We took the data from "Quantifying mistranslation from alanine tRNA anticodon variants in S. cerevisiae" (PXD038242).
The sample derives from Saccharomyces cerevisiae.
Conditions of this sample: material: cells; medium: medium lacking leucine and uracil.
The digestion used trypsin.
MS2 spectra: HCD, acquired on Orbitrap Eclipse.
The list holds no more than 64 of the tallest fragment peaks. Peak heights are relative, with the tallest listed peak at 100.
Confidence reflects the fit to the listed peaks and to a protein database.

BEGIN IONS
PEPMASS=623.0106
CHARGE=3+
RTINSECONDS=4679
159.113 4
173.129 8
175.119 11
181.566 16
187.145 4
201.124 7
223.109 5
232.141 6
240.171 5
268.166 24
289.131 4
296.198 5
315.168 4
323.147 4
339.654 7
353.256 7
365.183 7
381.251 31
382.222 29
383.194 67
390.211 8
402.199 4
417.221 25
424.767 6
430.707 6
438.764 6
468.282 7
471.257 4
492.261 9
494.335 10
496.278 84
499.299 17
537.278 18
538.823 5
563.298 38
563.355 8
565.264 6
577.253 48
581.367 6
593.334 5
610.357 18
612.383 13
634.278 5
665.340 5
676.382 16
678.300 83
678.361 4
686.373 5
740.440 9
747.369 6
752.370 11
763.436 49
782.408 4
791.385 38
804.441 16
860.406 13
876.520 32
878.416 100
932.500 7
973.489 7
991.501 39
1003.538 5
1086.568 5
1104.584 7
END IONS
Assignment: DPK[Acetyl]IPK[Acetyl]ILSLTC[Carbamidomethyl]GQGR
Conf.: medium, 80%
Peaks accounted for:
y8: 878.416
b4: 496.278
y6: 678.300
b3: 383.194
b6: 763.436
y5: 577.253
y9: 991.501
y7: 791.385
b7: 876.520
internal PK[Acetyl]I: 381.251
b6(2+): 382.222
y4: 417.221
internal PK[Acetyl]: 268.166
y8-H2O: 860.406
y1: 175.119
internal IPK[Acetyl]I: 494.335
internal LS-CO: 173.129
y10: 1104.584
y9-H2O: 973.489
y6(2+): 339.654
internal LS: 201.124
b3-H2O: 365.183
a4: 468.282
y2: 232.141
internal PK[Acetyl]ILS: 581.367
b7(2+): 438.764
y8-H2O(2+): 430.707
b9(2+): 538.823
b5: 593.334
internal PK[Acetyl]-CO: 240.171
y10-H2O: 1086.568
y12(2+): 686.373
y5(2+): 289.131